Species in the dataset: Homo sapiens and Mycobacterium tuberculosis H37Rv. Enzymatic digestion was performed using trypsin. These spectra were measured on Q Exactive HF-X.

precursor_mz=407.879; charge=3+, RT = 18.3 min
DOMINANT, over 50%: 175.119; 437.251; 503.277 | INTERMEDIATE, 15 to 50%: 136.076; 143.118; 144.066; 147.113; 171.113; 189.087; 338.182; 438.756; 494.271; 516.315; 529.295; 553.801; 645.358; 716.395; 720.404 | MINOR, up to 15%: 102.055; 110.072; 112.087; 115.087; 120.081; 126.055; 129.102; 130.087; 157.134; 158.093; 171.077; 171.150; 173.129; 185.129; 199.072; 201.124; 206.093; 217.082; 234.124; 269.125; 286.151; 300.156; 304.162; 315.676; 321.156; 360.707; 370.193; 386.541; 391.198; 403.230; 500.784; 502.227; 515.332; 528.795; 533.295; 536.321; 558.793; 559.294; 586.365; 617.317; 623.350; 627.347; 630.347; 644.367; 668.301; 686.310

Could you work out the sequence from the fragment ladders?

The precursor sits at m/z 407.879 with charge 3+, so the neutral mass is 1220.615 Da.

In the y series, reading runs from the C-terminus and begins at water plus a proton (19.018):
y1 175.119: +156.101 = R
y2 338.182: +163.063 = Y
y3 437.251: +99.069 = V
y4 536.321: +99.070 = V
y5 623.350: +87.029 = S
y6 720.404: +97.054 = P
Gap between the last y ion and the whole peptide (MH+): 501.22 = a stretch that the mass alone does not identify

b ladder, starting at 1.007 for a proton, read from the N-terminus:
b2 217.082: +216.075 = possibly D + T, or E + S
b4 502.227: +285.145 = possibly E + R, or V + W
b6 686.310: +184.083 = possibly P + S

Putting the steps together: {216.075}{285.145}PSVVYR. This is not a full sequence.

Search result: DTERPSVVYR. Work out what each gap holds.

- DT: calculated 216.075, observed 216.075
- ER: calculated 285.144, observed 285.145
Calculated mass 1220.615 Da; observed 1220.615 Da.

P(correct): 99%
Peaks accounted for: y1 (175.119), y2 (338.182), y3 (437.251), y4 (536.321), y5 (623.350), y6 (720.404), y6^2+ (360.707), y7^2+ (438.756), y8^2+ (503.277), y9^2+ (553.801), b2 (217.082), b4 (502.227), b6 (686.310), y1-NH3 (158.093), y2-NH3 (321.156), y8-H2O^2+ (494.271), b2-H2O (199.072), b6-H2O (668.301), a2 (189.087), internal ER (286.151), Imm-E (102.055), Imm-R-NH3 (112.087), Imm-Y (136.076)